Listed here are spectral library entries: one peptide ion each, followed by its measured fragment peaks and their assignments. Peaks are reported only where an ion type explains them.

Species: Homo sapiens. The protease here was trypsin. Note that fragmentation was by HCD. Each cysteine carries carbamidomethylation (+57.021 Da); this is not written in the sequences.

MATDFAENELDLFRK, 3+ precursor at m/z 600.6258
[120.081,249] "immonium F"
[175.090,794] "a2"
[203.085,279] "b2"
[217.083,152] "internal TD"
[235.109,117] "internal DF-CO"
[244.092,107] "internal EN"
[263.103,117] "internal DF"
[288.119,211] "internal ATD"
[303.213,136] "y2"
[348.156,164] "internal FAE"
[364.153,156] "internal TDF"
[450.282,131] "y3"
[563.367,604] "y4"
[582.305,212] "y9^2+"
[617.829,273] "y10^2+"
[678.394,656] "y5"
[691.362,746] "y11^2+"
[748.872,190] "y12^2+"
[749.379,226] "y12^2+ iso1"
[791.483,499] "y6"
[799.396,591] "y13^2+"
[799.900,1000] "y13^2+ iso1"
[834.914,650] "y14^2+"
[920.520,174] "y7"
[1034.569,549] "y8"
[1163.598,464] "y9"
[1234.641,508] "y10"
Reliability: high, 99%

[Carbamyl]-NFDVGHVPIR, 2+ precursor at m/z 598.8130
[110.072,594] "immonium H"
[120.081,359] "immonium F"
[130.061,42] "a1"
[158.056,792] "b1"
[167.093,77] "internal GH-CO"
[175.119,578] "y1"
[195.088,204] "internal GH"
[209.140,60] "internal HV-CO"
[235.108,51] "internal FD-CO"
[237.134,46] "internal HV"
[263.103,42] "internal FD"
[288.098,61] "b2-NH3"
[294.156,300] "internal VGH"
[305.125,75] "b2"
[311.196,48] "y5^2+"
[339.706,196] "y6^2+"
[367.246,50] "y3-H2O"
[368.229,219] "y3-NH3"
[385.256,1000] "y3"
[403.125,143] "b3-NH3"
[409.182,50] "internal DVGH"
[420.152,79] "b3"
[467.297,55] "y4-NH3"
[484.324,349] "y4"
[621.381,246] "y5"
[678.404,673] "y6"
[777.471,239] "y7"
[892.498,211] "y8"
Reliability: high, 99%

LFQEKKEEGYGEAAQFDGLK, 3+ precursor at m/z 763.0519
[120.082,605] "immonium F"
[129.103,216] "y1-H2O"
[130.087,102] "y1-NH3"
[136.076,172] "immonium Y"
[147.113,210] "y1"
[187.072,82] "internal EG"
[221.093,59] "internal GY"
[233.166,1000] "a2"
[258.109,167] "internal QE"
[261.161,330] "b2"
[276.135,142] "internal FQ"
[317.220,555] "y3"
[389.221,162] "b3"
[432.248,151] "y4"
[518.261,93] "b4"
[579.317,361] "y5"
[626.817,70] "b10^2+"
[690.351,154] "y6-NH3"
[707.375,321] "y6"
[719.849,110] "b12^2+"
[725.357,183] "y19^3+"
[755.367,176] "b13^2+"
[757.046,122] "prec-H2O^3+"
[757.378,197] "prec-NH3^3+"
[778.412,696] "y7"
[790.886,58] "b14^2+"
[821.396,88] "y15^2+"
[849.450,755] "y8"
[854.913,60] "b15^2+"
[885.445,186] "y16^2+"
[940.952,66] "y17-H2O^2+"
[941.458,97] "y17-NH3^2+"
[949.962,163] "y17^2+"
[978.493,230] "y9"
[985.963,80] "b17^2+"
[986.465,128] "b17^2+ iso1"
[1004.993,130] "y18-H2O^2+"
[1013.995,142] "y18^2+"
[1014.493,296] "y18^2+ iso1"
[1035.514,725] "y10"
[1087.528,65] "y19^2+"
[1198.585,93] "y11"
[1255.600,166] "y12"
Reliability: high, 99%